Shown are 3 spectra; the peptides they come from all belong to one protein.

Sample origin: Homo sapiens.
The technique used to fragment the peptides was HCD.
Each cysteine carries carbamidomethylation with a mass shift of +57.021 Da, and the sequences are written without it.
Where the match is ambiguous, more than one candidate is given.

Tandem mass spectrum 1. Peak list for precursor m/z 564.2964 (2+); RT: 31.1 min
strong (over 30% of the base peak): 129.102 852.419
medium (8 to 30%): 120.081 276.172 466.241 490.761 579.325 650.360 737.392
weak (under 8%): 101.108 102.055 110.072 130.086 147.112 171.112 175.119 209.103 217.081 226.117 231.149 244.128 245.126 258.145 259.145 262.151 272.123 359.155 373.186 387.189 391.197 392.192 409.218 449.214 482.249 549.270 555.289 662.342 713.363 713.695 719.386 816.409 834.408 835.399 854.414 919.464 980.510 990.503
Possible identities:
* FKDSAIGFSR (confident)
What each peak is: 101.108: imm K; 120.081: imm F; 171.112: internal-IG; 175.119: y1; 244.128: internal-KD; 245.126: y2-NH3; 259.145: b2-NH3; 262.151: y2; 276.172: b2; 373.186: b3-H2O; 387.189: internal-DSAI; 391.197: b3; 392.192: y3-NH3; 409.218: y3; 449.214: y4-NH3; 466.241: y4; 482.249: y9-NH3²⁺; 490.761: y9²⁺; 549.270: b5; 555.289: p-H2O²⁺; 579.325: y5; 650.360: y6; 662.342: b6; 737.392: y7; 834.408: y8-H2O; 835.399: y8-NH3; 852.419: y8; 980.510: y9

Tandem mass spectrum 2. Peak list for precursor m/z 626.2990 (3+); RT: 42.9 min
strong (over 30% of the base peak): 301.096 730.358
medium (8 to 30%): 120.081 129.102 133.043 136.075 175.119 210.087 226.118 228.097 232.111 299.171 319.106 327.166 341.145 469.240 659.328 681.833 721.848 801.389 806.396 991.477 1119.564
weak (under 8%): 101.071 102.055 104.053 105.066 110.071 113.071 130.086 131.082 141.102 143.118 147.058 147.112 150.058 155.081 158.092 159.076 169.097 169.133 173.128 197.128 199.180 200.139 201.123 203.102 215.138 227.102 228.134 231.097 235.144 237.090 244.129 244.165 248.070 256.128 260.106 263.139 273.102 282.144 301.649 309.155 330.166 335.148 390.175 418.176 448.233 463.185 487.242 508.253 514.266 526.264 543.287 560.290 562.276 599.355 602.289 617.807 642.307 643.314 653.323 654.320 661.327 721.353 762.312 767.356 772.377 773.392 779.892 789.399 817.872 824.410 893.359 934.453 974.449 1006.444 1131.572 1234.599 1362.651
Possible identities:
* ASCVPGADKGQFPNLCR (confident)
What each peak is: 101.071: imm Q; 120.081: imm F; 131.082: a2; 133.043: imm C(cam); 155.081: internal-PG; 158.092: y1-NH3; 159.076: b2; 169.133: internal-VP-CO; 175.119: y1; 197.128: internal-VP; 200.139: internal-NL-CO; 226.118: internal-PGA; 228.134: internal-NL; 232.111: internal-CV-CO; 244.129: internal-DK; 248.070: internal-SC; 260.106: internal-CV; 301.096: b3-H2O; 319.106: b3; 330.166: y5²⁺; 335.148: y2; 341.145: internal-PGAD; 418.176: b4; 448.233: y3; 469.240: internal-PGADK; 526.264: internal-PGADKG; 560.290: y9²⁺; 562.276: y4; 617.807: y10²⁺; 642.307: y5-NH3; 653.323: y11²⁺; 659.328: y5; 681.833: y12²⁺; 721.353: y13-H2O²⁺; 721.848: y13-NH3²⁺; 730.358: y13²⁺; 779.892: y14²⁺; 806.396: y6; 934.453: y7; 974.449: y8-NH3; 991.477: y8; 1119.564: y9; 1234.599: y10; 1362.651: y12

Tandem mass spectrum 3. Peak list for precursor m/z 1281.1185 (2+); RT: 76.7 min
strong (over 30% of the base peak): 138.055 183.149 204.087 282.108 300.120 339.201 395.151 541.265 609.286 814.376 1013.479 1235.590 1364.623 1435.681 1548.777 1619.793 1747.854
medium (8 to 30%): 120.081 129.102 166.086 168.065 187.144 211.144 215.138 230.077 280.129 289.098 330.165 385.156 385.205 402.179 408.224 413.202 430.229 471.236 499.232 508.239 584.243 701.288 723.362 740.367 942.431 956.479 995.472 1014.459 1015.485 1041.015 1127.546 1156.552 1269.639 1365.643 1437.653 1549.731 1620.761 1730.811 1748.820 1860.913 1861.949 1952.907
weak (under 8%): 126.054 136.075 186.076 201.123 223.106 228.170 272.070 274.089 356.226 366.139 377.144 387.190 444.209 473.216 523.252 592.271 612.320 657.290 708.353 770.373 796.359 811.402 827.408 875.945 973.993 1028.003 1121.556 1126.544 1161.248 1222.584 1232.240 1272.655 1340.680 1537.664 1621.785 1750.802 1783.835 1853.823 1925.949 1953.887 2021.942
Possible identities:
* DSPIQCIQAIAENRADAVTLDGGF (confident)
What each peak is: 120.081: imm F; 166.086: y1; 183.149: internal-PI-CO; 187.144: internal-TL-CO; 201.123: internal-VT; 211.144: internal-PI; 215.138: internal-TL; 223.106: y2; 230.077: internal-DGG; 280.129: y3; 282.108: b3-H2O; 289.098: internal-QC; 300.120: b3; 330.165: internal-TLD; 339.201: internal-PIQ; 377.144: y4-H2O; 385.205: a4; 395.151: y4; 402.179: internal-IQC; 413.202: b4; 473.216: internal-CIQA; 499.232: internal-PIQC; 508.239: y5; 523.252: b5-H2O; 541.265: b5; 609.286: y6; 612.320: internal-PIQCI; 701.288: b6; 708.353: y7; 796.359: b7-H2O; 814.376: b7; 942.431: b8; 995.472: b9-H2O; 1013.479: b9; 1121.556: y11; 1126.544: b10; 1235.590: y12; 1364.623: y13; 1435.681: y14; 1548.777: y15; 1619.793: y16; 1730.811: y17-NH3; 1747.854: y17; 1860.913: y18

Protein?
Lactotransferrin (LTF, P02788).

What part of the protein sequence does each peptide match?
DSPIQCIQAIAENRADAVTLDGGF (59-82), ASCVPGADKGQFPNLCR (174-190), FKDSAIGFSR (319-328).

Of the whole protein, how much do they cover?
7% of the protein: 51 of 710 residues.